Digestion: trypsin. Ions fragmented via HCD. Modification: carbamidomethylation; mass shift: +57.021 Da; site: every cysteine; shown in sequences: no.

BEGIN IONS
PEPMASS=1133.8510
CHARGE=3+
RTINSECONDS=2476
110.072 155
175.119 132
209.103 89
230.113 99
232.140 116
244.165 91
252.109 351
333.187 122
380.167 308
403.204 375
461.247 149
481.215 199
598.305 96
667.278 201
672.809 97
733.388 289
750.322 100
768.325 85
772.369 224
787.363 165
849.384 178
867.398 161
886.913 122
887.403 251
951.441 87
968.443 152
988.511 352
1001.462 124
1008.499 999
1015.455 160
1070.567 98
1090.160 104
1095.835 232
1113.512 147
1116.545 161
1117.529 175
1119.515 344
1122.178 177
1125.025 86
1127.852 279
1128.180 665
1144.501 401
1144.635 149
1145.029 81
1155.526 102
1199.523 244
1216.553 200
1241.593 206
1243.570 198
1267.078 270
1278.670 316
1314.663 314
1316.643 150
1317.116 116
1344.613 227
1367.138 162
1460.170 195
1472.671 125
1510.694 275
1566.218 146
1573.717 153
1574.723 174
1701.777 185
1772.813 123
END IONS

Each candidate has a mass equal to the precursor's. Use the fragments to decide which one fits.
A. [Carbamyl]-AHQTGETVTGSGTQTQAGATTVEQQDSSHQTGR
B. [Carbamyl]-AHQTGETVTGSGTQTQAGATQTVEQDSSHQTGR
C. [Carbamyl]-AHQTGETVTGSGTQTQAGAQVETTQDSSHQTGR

Option B. The matched b and y ions number 28 for A, 32 for B and 27 for C.

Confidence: 0.99
Labelled peaks: 110.072 [Imm-H], 175.119 [y1], 230.113 [internal-QT], 232.140 [y2], 252.109 [b2], 333.187 [y3], 380.167 [b3], 461.247 [y4], 481.215 [b4], 598.305 [y5], 667.278 [b6], 672.809 [y12^2], 750.322 [b7-H2O], 768.325 [b7], 772.369 [y7], 787.363 [y14^2], 849.384 [b8-H2O], 867.398 [b8], 886.913 [y17^2], 887.403 [y8], 968.443 [b9], 1001.462 [y19^2], 1015.455 [y9], 1095.835 [y32^3], 1119.515 [b23-H2O^2], 1127.852 [prec-H2O^3], 1128.180 [prec-NH3^3], 1144.501 [y10], 1216.553 [y24^2], 1243.570 [y11], 1267.078 [y25^2], 1344.613 [y12], 1367.138 [y27^2], 1460.170 [y29^2], 1472.671 [y13], 1510.694 [y30^2], 1566.218 [y31-NH3^2], 1573.717 [y14], 1574.723 [y31^2], 1701.777 [y16], 1772.813 [y17]